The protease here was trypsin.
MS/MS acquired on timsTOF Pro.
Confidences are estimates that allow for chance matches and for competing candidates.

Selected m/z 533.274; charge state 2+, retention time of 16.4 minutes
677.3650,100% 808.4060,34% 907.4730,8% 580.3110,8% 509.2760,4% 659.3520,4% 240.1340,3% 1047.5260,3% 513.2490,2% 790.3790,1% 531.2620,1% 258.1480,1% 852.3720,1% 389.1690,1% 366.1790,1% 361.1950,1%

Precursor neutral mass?
The calculation (m/z − 1.00728) × 2 returns 1064.533 Da.

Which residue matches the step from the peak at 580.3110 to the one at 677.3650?
The observed gap, 97.0540, agrees with the residue mass of proline (P), 97.0528.

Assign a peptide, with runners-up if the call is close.
GTVMPAGGTFK (0.99)

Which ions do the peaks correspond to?
240.1340: b3-H2O; 258.1480: b3; 509.2760: y5; 531.2620: internal PAGGTF; 580.3110: y6; 659.3520: y7-H2O; 677.3650: y7; 808.4060: y8; 907.4730: y9

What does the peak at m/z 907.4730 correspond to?
Identity of m/z 907.4730: y9 - the last 9 residues (VMPAGGTFK), charge 1+.

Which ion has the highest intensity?
m/z 677.3650 corresponds to y7, i.e. the last 7 residues (PAGGTFK), charge 1+.

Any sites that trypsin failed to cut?
None present.

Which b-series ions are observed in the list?
b3.